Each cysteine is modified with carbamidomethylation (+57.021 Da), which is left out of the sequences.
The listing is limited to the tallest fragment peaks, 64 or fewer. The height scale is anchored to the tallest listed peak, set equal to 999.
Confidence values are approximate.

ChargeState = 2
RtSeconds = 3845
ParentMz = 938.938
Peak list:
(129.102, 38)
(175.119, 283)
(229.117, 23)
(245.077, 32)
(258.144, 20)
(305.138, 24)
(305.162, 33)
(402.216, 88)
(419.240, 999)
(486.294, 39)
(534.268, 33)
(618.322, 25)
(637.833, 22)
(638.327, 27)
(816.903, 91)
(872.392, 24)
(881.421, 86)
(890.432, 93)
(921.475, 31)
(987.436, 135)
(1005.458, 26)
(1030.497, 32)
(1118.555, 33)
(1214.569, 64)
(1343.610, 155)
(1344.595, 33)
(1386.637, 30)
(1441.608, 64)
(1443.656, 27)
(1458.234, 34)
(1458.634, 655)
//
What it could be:
- DEATGERLDNLEDPFR (prob. 0.99)
Formula: C78H121N23O31
Calculated monoisotopic mass: 1875.8599 Da
Intensity explained: 88%
Bond coverage: 10 of 15
Precursor neutral mass: 1875.861 Da
Stretches of unproven order: A3-E6, N10-L11, P14-F15
Identified fragments: [(419.240, "y3"), (1458.634, "b13"), (175.119, "y1"), (1343.610, "b12"), (987.436, "b9"), (890.432, "y7"), (816.903, "y14^2"), (402.216, "y3-NH3"), (881.421, "y15^2"), (1441.608, "b13-NH3"), (1214.569, "b11"), (305.162, "y2-NH3"), (1118.555, "y9"), (534.268, "y4"), (245.077, "b2"), (1005.458, "y8"), (229.117, "internal LD"), (637.833, "y10^2")]

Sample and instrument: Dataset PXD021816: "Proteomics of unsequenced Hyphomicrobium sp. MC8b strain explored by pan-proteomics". The biological source of the sample is Hyphomicrobium sp. MC8b. Sample details: strain: MC8b; material: cells; medium: mineral minimal medium; time: exponential phase; genome: PRJEB40967. The proteins had been digested by trypsin. Instrument = Q Exactive HF.